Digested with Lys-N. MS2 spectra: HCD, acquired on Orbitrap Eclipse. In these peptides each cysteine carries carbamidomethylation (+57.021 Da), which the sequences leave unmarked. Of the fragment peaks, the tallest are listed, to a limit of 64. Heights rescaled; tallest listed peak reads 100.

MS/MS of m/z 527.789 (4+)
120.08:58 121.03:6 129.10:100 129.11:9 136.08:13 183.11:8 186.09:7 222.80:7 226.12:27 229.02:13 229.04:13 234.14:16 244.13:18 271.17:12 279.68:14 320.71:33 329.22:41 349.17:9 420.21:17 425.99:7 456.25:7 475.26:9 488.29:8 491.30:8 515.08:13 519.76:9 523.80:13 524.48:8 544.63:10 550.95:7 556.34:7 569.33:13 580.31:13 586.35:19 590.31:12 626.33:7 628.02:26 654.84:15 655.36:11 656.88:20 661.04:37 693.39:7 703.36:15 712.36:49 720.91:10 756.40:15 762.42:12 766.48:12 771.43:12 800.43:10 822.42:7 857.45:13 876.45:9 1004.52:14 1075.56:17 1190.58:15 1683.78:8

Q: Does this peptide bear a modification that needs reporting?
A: Reportable modification: yes; deamidation on N7.

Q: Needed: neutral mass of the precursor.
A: 2107.127 Da [(m/z − 1.00728) × 4].

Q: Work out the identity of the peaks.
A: y2+ 234.14 | y3+ 349.17 | y4+ 420.21 | y11++ 626.33 | y12++ 654.84 | y13++ 712.36 | b5+ 586.35 | b12++ 656.88 | b13++ 720.91 | b14++ 771.43 | y13-H2O++ 703.36 | b4-NH3+ 456.25 | b5-NH3+ 569.33 | b14-H2O++ 762.42 | Imm-F 120.08 | Imm-R 129.11

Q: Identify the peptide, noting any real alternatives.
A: KTKDIVN(deam)GLRSVQTFADKS (confidence 98%)

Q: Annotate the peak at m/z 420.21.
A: The peak at m/z 420.21 belongs to y4+, i.e. the last 4 residues (ADKS), charge 1+.

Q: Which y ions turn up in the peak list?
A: y2, y3, y4, y11, y12 and y13.

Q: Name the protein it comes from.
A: F-actin-capping protein subunit beta (CAPZB, P47756), residues 235 to 253.

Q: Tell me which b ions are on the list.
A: b5, b12, b13 and b14.